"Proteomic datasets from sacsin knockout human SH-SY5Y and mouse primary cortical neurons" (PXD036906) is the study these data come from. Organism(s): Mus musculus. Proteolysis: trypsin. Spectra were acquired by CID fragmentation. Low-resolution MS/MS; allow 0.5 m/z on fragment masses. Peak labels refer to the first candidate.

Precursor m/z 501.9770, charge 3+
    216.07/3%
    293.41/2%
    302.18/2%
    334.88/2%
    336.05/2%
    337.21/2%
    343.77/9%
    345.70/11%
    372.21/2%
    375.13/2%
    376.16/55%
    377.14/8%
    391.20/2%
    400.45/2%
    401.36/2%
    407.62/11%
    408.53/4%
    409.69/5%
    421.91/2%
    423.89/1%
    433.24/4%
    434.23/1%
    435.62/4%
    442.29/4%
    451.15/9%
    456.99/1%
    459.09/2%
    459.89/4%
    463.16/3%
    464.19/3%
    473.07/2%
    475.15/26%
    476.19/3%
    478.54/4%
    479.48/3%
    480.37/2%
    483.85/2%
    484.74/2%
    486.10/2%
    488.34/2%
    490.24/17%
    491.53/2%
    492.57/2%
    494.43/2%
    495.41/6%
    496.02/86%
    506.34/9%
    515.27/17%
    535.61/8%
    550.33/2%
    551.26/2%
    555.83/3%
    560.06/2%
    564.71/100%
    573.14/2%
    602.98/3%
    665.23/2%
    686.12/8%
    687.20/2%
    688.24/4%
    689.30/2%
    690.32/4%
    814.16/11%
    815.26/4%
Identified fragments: 343.77 b4++; 345.70 y4++; 376.16 y1; 377.14 y1 iso1; 407.62 b5++; 409.69 y5++; 451.15 b6++; 475.15 y2; 476.19 y2 iso1; 496.02 precursor-H2O+++; 506.34 b7-H2O++; 515.27 b7++; 564.71 b8++; 690.32 y4
Match: [TMT6plex]-LETLQSQVK[TMT6plex]
Estimated probability: 99%
PTMs: a TMT 6/10/11-plex tag on the N-terminus and a TMT 6/10/11-plex tag on K9; Elemental formula: C61[13C]8H120N14[15N]2O20; Calculated monoisotopic mass: 1502.9074 Da; Intensity explained: 69%; From protein: DnaJ homolog subfamily C member 10 (Dnajc10, Q9DC23); Location: 779-787; Protein's organism: Mus musculus; Precursor neutral mass: 1502.909 Da; Stretches of unproven order: L1-L4